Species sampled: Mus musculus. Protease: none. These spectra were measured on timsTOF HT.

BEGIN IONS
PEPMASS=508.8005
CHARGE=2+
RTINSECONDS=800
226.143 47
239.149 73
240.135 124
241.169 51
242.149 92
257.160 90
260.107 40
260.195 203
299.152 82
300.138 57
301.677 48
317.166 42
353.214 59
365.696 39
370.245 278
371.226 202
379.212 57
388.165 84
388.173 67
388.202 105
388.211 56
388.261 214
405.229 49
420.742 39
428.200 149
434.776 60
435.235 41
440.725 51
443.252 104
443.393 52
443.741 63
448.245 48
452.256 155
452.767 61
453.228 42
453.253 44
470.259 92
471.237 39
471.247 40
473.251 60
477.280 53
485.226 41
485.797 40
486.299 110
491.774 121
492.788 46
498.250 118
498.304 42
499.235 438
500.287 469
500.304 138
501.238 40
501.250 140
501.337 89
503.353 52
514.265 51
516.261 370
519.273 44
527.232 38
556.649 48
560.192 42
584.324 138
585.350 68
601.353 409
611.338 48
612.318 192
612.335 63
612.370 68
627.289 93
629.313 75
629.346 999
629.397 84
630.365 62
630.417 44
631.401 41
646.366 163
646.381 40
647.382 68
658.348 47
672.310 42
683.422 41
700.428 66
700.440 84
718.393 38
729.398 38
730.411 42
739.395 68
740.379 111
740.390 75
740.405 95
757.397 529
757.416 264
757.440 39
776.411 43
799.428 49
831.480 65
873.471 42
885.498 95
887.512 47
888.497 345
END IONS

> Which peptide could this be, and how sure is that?
KGMAQIQKL
Confidence: 99%

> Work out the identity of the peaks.
260.195 y2, 388.261 y3, 501.337 y4, 629.397 y5, 700.440 y6, 831.480 y7, 888.497 y8, 317.166 b3, 388.202 b4, 516.261 b5, 629.346 b6, 757.397 b7, 379.212 b7^2, 885.498 b8, 443.252 b8^2, 370.245 y3-H2O, 371.226 y3-NH3, 612.370 y5-NH3, 683.422 y6-NH3, 299.152 b3-H2O, 300.138 b3-NH3, 498.250 b5-H2O, 499.235 b5-NH3, 611.338 b6-H2O, 612.318 b6-NH3, 739.395 b7-H2O, 740.379 b7-NH3, 601.353 a6, 500.287 precursor-NH3^2, 242.149 int QI, 257.160 int QK, 260.107 int GMA, 388.165 int GMAQ, 498.304 int QIQK

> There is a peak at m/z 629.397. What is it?
It is y5 at m/z 629.397: the last 5 residues (QIQKL), charge 1+.

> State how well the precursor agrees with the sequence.
Theoretical m/z 508.7997; mass error +1.6 ppm.

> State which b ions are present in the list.
b3, b4, b5, b6, b7 and b8.